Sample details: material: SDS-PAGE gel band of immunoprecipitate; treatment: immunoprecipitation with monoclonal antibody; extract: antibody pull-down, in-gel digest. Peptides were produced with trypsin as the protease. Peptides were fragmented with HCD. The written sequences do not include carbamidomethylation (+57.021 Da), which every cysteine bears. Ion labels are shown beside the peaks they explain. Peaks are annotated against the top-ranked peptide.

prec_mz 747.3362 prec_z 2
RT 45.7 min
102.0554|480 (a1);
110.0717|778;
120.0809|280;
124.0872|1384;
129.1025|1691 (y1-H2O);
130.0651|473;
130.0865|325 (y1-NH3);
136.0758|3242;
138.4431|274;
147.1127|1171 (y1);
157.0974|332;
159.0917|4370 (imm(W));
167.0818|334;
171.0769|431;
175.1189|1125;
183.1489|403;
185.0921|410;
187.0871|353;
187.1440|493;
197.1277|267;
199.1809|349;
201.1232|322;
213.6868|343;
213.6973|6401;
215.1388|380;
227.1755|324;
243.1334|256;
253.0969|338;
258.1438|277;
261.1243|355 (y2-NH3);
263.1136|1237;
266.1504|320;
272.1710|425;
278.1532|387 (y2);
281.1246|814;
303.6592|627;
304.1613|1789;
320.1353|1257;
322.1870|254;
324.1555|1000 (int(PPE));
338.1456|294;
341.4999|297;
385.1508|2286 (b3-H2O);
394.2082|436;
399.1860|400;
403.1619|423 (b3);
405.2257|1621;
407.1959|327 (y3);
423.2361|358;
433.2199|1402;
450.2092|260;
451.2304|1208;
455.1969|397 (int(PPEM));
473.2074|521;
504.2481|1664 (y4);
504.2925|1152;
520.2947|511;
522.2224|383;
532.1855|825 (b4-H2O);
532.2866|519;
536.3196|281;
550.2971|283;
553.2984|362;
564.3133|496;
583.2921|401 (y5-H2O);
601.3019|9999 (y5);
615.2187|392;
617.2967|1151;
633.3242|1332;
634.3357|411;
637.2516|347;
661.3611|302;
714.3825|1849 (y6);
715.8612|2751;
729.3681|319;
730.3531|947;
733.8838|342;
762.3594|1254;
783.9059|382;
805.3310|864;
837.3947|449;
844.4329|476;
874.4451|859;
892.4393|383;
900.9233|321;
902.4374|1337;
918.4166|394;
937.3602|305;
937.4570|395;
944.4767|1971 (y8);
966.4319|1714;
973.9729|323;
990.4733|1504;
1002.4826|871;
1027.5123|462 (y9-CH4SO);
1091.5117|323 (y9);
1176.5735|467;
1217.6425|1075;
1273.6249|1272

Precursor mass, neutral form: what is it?
1492.658 Da, from (m/z − 1.00728) × 2.

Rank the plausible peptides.
#1 ESWM(ox)TELPPEMK 99%
Likely co-fragmented peptide: FRM(ox)ESGIEPSVDLETLDER, 3+, precursor 747.02. Ions: y1 175.1189, y2 304.1613, y5 633.3242, y6 762.3594, b7 837.3947, b8 966.4319, y8 990.4733, y10 1176.5735, y11 1273.6249